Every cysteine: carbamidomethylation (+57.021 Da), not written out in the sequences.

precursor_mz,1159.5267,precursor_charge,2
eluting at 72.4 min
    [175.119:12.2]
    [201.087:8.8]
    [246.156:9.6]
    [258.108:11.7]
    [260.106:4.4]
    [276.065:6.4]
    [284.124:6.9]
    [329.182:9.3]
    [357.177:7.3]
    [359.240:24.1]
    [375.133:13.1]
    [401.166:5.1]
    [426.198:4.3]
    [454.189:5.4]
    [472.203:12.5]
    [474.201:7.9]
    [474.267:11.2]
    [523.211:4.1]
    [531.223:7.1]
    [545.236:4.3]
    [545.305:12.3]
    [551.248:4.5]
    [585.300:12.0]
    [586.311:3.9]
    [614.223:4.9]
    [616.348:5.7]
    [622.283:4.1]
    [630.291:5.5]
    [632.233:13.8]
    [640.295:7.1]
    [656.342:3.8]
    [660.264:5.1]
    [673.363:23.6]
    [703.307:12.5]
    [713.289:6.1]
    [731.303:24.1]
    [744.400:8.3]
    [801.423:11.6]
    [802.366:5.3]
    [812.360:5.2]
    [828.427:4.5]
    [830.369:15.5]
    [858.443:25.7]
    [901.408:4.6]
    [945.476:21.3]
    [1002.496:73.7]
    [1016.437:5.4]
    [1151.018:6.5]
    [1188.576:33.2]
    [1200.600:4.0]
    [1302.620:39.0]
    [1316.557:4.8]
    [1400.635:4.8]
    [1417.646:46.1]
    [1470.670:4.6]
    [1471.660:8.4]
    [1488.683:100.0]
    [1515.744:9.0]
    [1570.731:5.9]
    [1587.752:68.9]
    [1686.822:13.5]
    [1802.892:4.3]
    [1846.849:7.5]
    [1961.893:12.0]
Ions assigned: 175.119 [y1]; 246.156 [y2]; 359.240 [y3]; 474.267 [y4]; 545.305 [y5]; 616.348 [y6]; 673.363 [y7]; 744.400 [y8]; 801.423 [y9]; 858.443 [y10]; 945.476 [y11]; 1002.496 [y12]; 1188.576 [y13]; 1302.620 [y14]; 1417.646 [y15]; 1488.683 [y16]; 1587.752 [y17]; 1686.822 [y18]; 1846.849 [y19]; 1961.893 [y20]; 201.087 [b2]; 258.108 [b3]; 357.177 [b4]; 472.203 [b5]; 632.233 [b6]; 731.303 [b7]; 830.369 [b8]; 901.408 [b9]; 1016.437 [b10]; 1316.557 [b12]; 656.342 [y7-NH3]; 1470.670 [y16-H2O]; 1471.660 [y16-NH3]; 1570.731 [y17-NH3]; 454.189 [b5-H2O]; 614.223 [b6-H2O]; 713.289 [b7-H2O]; 812.360 [b8-H2O]; 329.182 [a4]; 703.307 [a7]; 1151.018 [parent-NH3^2+]; 260.106 [int(CV)]; 276.065 [int(DC)]; 375.133 [int(VDC)]; 401.166 [int(EGVD)]; 474.201 [int(VDCV)]
Proposed peptides:
1. AEGVDCVVADNWGSGGAGAADLAR (99%)
Matched intensity: 89%; Backbone bonds with an ion: 22 of 23; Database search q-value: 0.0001; Protein: Formate--tetrahydrofolate ligase (fhs, A0A9W6GXH9); Protein positions: 464-487; Neutral mass: 2317.039 Da; Residues the ladder does not order: A1-E2

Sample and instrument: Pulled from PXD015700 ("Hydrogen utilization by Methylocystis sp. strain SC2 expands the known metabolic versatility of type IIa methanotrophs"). The biological material was derived from Methylocystis hydrogenophila. The protease used was trypsin. The instrument used was Q Exactive.